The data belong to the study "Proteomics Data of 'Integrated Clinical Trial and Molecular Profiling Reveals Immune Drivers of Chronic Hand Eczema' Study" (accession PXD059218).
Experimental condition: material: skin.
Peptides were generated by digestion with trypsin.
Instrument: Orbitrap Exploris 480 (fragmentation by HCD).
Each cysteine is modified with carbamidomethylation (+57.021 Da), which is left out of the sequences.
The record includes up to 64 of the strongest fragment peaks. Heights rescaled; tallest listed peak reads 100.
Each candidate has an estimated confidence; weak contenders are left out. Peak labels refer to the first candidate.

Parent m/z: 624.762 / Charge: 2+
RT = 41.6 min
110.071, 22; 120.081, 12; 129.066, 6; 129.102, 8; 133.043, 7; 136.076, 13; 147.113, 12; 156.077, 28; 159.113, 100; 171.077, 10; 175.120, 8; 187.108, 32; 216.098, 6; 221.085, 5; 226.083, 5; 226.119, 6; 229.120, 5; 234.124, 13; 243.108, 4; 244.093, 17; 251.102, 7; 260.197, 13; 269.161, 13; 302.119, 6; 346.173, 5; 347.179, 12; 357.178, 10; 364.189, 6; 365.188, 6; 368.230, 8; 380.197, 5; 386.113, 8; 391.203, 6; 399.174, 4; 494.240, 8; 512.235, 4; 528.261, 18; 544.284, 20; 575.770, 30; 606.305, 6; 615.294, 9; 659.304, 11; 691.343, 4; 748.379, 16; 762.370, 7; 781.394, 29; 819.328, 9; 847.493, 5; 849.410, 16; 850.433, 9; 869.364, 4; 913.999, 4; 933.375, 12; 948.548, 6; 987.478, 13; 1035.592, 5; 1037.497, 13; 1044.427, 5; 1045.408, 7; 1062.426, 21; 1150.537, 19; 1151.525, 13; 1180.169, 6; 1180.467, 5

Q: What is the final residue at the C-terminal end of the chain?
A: Histidine, H.

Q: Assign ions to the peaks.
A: y1 = 156.077 | y2 = 269.161 | y3 = 368.230 | y4 = 528.261 | y5 = 659.304 | y6 = 819.328 | y7 = 933.375 | y8 = 1062.426 | b2 = 187.108 | a2 = 159.113 | imm. H = 110.071 | imm. C(cam) = 133.043

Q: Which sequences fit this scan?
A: SVENCMCVLH
Reliability: 0.99
Runners-up: none

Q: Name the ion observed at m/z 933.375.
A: What appears at m/z 933.375 is y7, namely the last 7 residues (NCMCVLH), charge 1+.

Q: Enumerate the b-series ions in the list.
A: b2.